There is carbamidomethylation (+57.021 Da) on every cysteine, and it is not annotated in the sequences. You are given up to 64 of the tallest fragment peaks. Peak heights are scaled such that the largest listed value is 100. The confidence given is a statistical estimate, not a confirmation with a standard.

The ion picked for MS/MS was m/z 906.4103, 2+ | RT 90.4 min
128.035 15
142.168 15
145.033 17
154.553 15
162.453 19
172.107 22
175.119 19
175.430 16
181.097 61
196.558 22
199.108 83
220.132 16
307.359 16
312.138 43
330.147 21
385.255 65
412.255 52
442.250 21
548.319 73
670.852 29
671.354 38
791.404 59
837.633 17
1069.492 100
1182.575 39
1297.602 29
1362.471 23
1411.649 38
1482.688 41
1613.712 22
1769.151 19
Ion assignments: 175.119: y1 +R, 385.255: y3 +PI, 548.319: y4 +Y, 791.404: y6 +QD, 1069.492: y8 +YD, 1182.575: y9 +L, 1297.602: y10 +D, 1411.649: y11 +N, 1482.688: y12 +A, 1613.712: y13 +M, 199.108: b2 +PT, 330.147: b3 +M, 181.097: b2-18, 312.138: b3-18
Proposed peptide: PTMANDLYDQDYPIR
Match confidence: highly likely
Alternatives: n/a
Chemical formula: C79H118N20O27S
Theoretical neutral mass: 1810.8196 Da
Cleavages seen: 10 of 14
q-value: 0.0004
Protein: Glycine amidinotransferase (GATM, A0A671XX23)
Location: 216-230
Species: Sparus aurata
Measured neutral mass: 1810.806 Da

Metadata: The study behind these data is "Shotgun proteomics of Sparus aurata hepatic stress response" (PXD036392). The sample derives from Sparus aurata. Digestion: trypsin. The instrument in this experiment was Q Exactive.